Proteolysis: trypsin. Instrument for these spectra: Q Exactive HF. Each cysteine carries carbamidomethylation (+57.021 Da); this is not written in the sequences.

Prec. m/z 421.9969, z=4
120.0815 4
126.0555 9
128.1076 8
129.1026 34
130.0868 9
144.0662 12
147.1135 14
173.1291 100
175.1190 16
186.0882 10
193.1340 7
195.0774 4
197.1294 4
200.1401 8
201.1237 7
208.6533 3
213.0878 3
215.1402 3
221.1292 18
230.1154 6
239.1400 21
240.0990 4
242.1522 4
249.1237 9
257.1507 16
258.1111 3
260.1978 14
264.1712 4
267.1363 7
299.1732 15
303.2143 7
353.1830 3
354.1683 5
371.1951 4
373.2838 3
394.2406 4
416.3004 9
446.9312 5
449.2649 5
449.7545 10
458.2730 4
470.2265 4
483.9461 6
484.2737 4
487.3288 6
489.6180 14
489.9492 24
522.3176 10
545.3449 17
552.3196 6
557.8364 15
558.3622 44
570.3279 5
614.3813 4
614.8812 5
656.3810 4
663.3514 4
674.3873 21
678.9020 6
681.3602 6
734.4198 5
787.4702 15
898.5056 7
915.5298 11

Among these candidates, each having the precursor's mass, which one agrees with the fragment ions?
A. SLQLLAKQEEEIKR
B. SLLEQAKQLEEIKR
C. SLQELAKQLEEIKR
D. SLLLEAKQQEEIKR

C, sequence SLQELAKQLEEIKR.

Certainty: almost certain
Peak identities:
* 173.13 = a2
* 674.39 = y5
* 545.34 = y4
* 175.12 = y1
* 787.47 = y6
* 557.84 = y9^2
* 915.53 = y7
* 522.32 = y8^2
* 449.75 = b8^2
* 416.30 = y3
* 200.14 = y3-17^2
* 303.21 = y2
* 201.12 = b2
* 898.51 = b8
* 230.12 = QE-28 internal
* 678.90 = y11^2
* 734.42 = y12-17^2
* 614.88 = y10^2 iso1
* 449.26 = y7-18^2
* 656.38 = y5-18
* 394.24 = y6^2
* 614.38 = y10^2
* 242.15 = LQ internal
* 240.10 = QE-18 internal
* 371.20 = LQE internal
* 264.17 = y4-18^2
* 458.27 = y7^2
* 208.65 = y3^2
* 258.11 = QE internal
* 353.18 = LQE-18 internal